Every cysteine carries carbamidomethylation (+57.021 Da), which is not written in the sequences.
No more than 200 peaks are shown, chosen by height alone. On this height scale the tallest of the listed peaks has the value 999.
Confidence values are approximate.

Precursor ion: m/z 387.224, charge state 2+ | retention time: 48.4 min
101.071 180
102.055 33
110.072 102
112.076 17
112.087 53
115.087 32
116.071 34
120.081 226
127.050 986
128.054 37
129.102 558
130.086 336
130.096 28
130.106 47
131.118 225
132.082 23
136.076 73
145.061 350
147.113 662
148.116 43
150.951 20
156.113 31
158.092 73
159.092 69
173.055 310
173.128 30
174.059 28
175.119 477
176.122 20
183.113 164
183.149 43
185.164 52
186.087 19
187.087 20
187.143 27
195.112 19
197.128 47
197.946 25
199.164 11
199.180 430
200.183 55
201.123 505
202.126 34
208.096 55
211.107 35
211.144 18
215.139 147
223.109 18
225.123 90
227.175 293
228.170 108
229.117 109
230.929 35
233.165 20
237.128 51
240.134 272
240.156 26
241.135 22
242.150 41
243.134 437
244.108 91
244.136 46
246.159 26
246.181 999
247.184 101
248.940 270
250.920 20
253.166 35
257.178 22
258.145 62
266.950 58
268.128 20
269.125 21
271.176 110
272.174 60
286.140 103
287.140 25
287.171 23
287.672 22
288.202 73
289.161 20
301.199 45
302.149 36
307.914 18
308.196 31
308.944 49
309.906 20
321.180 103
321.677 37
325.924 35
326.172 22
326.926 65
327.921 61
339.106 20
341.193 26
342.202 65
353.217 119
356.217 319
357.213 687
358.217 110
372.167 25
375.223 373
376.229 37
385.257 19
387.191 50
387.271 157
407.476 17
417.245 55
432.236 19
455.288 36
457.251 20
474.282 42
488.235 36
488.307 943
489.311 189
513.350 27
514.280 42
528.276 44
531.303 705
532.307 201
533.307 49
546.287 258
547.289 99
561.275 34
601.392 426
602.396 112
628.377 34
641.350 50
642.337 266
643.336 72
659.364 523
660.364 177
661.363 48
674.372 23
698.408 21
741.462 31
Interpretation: GDLLEVK, almost certain, 99%
PTMs: none; Calculated monoisotopic mass: 772.4331 Da; Bond coverage: 5 of 6; Source protein: N-alpha-acetyltransferase 25, NatB auxiliary subunit (NAA25, Q14CX7); Residues: 821-827; Species: Homo sapiens; Observed mass: 772.433 Da
Marked peaks: 147.113 = y1 | 246.181 = y2 | 375.223 = y3 | 488.307 = y4 | 601.392 = y5 | 301.199 = y5(2+) | 173.055 = b2 | 286.140 = b3 | 129.102 = y1-18 | 130.086 = y1-17 | 228.170 = y2-18 | 357.213 = y3-18 | 698.408 = y6-18 | 268.128 = b3-18 | 145.061 = a2 | 258.145 = a3 | 342.202 = int. DLL | 356.217 = int. LLE | 455.288 = int. LLEV | 102.055 = imm. E | 130.106 = y1-18 M+1 | 148.116 = y1 M+1 | 174.059 = b2 M+1 | 247.184 = y2 M+1 | 358.217 = y3-18 M+1 | 376.229 = y3 M+1 | 489.311 = y4 M+1 | 602.396 = y5 M+1

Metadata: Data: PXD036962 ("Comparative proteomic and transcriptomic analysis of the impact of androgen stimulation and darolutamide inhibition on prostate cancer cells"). organism=Homo sapiens. The sample: strain: VCaP; material: prostate cancer cell line. Digestion was done with trypsin. The mass spectrometer used was Q Exactive Plus, with HCD as the fragmentation method.